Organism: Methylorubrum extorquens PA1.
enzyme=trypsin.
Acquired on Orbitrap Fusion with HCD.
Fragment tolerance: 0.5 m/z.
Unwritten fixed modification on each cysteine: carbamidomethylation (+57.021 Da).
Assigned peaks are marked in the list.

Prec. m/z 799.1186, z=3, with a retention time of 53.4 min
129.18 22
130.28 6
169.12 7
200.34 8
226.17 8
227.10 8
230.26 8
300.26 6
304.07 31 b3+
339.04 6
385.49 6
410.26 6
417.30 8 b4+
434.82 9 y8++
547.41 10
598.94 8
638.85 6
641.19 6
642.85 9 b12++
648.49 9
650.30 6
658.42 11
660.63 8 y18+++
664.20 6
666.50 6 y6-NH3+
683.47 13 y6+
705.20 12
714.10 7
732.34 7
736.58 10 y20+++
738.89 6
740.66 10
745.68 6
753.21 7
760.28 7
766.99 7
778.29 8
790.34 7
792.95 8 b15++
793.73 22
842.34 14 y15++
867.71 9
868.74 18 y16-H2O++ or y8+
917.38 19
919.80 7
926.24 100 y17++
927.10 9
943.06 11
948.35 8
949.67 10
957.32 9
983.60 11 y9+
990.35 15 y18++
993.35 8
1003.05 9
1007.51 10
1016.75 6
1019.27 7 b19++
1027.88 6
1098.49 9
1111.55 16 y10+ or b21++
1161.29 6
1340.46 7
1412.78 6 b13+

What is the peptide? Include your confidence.
TSDLKPAMLVLDQDGKPVKLAR
Estimated probability: 99%
Alternative assignments: none

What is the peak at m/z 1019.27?
Ion b19++ is the peak at m/z 1019.27: the first 19 residues (TSDLKPAMLVLDQDGKPVK), charge 2+.